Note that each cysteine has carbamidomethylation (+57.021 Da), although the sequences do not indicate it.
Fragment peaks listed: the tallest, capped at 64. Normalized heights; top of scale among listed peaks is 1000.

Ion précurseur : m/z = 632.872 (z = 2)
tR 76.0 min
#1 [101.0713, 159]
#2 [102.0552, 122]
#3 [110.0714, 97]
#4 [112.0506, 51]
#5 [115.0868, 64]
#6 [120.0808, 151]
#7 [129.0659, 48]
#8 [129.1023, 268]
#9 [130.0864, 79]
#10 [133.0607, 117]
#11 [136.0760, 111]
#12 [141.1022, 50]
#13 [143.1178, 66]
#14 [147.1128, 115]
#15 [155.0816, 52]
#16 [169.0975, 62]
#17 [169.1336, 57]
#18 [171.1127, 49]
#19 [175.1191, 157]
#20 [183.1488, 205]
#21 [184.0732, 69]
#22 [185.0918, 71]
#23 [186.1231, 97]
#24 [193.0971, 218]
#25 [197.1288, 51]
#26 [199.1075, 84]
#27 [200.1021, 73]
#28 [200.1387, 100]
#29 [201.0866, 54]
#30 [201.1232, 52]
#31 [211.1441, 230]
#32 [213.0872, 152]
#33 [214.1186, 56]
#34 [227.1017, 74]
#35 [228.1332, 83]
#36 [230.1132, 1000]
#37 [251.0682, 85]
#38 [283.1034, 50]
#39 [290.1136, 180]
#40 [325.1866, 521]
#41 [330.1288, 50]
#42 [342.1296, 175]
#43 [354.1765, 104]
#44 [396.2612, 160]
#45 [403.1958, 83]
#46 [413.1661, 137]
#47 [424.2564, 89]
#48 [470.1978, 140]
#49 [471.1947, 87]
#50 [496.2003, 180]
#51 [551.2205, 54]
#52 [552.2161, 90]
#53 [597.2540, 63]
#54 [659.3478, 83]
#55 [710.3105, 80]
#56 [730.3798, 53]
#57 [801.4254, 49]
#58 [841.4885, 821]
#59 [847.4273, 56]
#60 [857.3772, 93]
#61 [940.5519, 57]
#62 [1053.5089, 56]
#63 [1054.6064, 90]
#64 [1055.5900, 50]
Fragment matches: 841.4885 = y9, 325.1866 = b3, 211.1441 = b2, 183.1488 = a2, 396.2612 = a4, 175.1191 = y1, 1054.6064 = y11, 424.2564 = b4, 228.1332 = internal VGA, 200.1021 = internal GAA, 940.5519 = y10
Hits:
1. PLNVPVGAATLGR	70%
Precursor neutral mass: 1263.729 Da

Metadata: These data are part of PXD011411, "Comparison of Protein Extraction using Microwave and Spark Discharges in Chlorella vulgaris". Sample species: Chlorella vulgaris. Sample details: material: whole cells; treatment: spark discharge; extract: pellet; time: directly processed. Proteins were proteolysed with trypsin. Note that the data were acquired on Q Exactive with HCD fragmentation.